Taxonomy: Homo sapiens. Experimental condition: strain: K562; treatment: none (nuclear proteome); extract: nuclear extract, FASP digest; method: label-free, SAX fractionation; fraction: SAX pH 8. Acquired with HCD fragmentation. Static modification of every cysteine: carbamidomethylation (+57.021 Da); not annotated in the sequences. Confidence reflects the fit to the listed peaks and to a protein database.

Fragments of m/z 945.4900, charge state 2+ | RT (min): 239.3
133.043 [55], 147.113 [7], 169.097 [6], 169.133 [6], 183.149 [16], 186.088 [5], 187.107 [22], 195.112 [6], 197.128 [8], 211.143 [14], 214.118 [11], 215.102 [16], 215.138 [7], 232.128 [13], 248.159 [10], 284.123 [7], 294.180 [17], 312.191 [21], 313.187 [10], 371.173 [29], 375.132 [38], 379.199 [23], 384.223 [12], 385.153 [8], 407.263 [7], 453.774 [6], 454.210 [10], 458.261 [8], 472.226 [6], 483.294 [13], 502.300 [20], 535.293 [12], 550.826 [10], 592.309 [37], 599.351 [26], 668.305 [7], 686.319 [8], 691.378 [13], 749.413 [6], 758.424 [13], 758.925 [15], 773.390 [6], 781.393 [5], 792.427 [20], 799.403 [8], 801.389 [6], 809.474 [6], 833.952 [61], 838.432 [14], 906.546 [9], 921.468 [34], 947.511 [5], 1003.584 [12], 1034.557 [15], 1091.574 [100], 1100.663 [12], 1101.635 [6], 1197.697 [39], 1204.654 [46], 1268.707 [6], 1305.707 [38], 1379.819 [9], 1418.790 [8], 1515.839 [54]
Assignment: DVCPLTLGIETVGGVMTK
Estimated confidence: 99%
Alternative assignments: none close
Modified residues: only the fixed ones; Chemical formula: C81H140N20O27S2; Precursor error: +0.9 ppm; Intensity explained: 69%; From protein: Endoplasmic reticulum chaperone BiP (HSPA5, P11021); Location: 418-435; Precursor neutral mass: 1888.965 Da
Fragment assignments: imm(C(cam)) 133.043, y1 147.113, internal PL-CO 183.149, a2 187.107, internal LT-H2O 197.128, internal PL 211.143, internal VGG 214.118, b2 215.102, internal LT 215.138, y2 248.159, internal PLT-H2O 294.180, internal PLT 312.191, internal VGGV 313.187, internal CPL 371.173, b3 375.132, y3 379.199, y5 535.293, y6 592.309, b6-H2O 668.305, b6 686.319, y7 691.378, y15-H2O²⁺ 749.413, y15²⁺ 758.424, y15²⁺+i 758.925, b7-H2O 781.393, y8 792.427, b7 799.403, y16²⁺ 838.432, y9 921.468, y10 1034.557, y11 1091.574, y12 1204.654, y13 1305.707, y14 1418.790, y15 1515.839